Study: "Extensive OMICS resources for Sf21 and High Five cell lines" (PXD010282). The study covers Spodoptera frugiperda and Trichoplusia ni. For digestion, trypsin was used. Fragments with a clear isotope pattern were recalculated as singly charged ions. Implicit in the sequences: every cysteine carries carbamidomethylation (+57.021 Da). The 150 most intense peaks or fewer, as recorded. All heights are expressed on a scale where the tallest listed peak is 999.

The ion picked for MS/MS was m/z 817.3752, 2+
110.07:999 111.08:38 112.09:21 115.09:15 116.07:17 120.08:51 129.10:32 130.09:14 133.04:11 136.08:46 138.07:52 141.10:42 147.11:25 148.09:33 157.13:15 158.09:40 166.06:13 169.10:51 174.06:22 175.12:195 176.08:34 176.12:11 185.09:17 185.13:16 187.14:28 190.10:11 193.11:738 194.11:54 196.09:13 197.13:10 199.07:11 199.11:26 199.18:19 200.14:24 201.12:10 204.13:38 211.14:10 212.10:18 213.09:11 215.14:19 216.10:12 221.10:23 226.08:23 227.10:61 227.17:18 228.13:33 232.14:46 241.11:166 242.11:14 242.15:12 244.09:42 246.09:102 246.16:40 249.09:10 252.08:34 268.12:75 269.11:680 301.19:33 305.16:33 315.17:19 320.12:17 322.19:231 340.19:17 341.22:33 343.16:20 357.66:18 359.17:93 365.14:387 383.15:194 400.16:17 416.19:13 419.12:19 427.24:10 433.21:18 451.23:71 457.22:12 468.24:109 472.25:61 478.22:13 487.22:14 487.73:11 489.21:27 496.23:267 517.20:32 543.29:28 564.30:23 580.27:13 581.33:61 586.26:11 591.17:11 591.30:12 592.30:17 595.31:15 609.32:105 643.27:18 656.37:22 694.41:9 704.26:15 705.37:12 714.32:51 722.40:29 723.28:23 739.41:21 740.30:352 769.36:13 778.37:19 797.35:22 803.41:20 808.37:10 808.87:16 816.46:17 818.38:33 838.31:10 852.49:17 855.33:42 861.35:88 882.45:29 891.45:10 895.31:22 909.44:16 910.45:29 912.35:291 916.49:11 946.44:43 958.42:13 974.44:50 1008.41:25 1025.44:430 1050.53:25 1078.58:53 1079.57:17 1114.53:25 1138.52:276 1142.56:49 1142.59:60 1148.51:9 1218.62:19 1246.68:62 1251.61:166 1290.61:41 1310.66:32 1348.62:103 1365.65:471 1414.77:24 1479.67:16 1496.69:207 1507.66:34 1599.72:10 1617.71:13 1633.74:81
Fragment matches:
* 175.12 = y1 +R
* 322.19 = y2 +F
* 451.23 = y3 +E
* 580.27 = y4 +E
* 740.30 = y5 +C
* 855.33 = y6 +D
* 912.35 = y7 +G
* 1025.44 = y8 +L
* 1138.52 = y9 +I
* 1251.61 = y10 +L
* 1365.65 = y11 +N
* 1496.69 = y12 +M
* 269.11 = b2 +HM
* 383.15 = b3 +N
* 496.23 = b4 +L
* 609.32 = b5 +I
* 722.40 = b6 +L
* 158.09 = y1-NH3
* 305.16 = y2-NH3
* 723.28 = y5-NH3
* 838.31 = y6-NH3
* 1008.41 = y8-NH3
* 1348.62 = y11-NH3
* 1479.67 = y12-NH3
* 365.14 = b3-H2O
* 478.22 = b4-H2O
* 591.30 = b5-H2O
* 592.30 = b5-NH3
* 705.37 = b6-NH3
* 241.11 = a2
* 468.24 = a4
* 581.33 = a5
* 694.41 = a6
* 808.37 = precursor-H2O 2+
* 808.87 = precursor-NH3 2+
* 1633.74 = precursor
* 199.18 = int LI-CO
* 200.14 = int NL-CO
* 227.17 = int LI
* 228.13 = int NL
* 246.09 = int MN
* 341.22 = int NLI
* 359.17 = int MNL
* 419.12 = int CEE
* 110.07 = imm. H
* 112.09 = imm. R-NH3
* 120.08 = imm. F
* 133.04 = imm. C(cam)
* 111.08 = imm. H isotope
* 176.12 = y1 isotope
* 242.11 = a2 isotope
Sequence: HMNLILGDCEEFR
Posterior probability: 99%
Modifications: only the fixed ones; Elemental formula: C69H108N20O22S2; Calculated monoisotopic mass: 1632.7388 Da; Mass error: -1.8 ppm; Matched intensity: 67%; Bonds covered: 12 of 12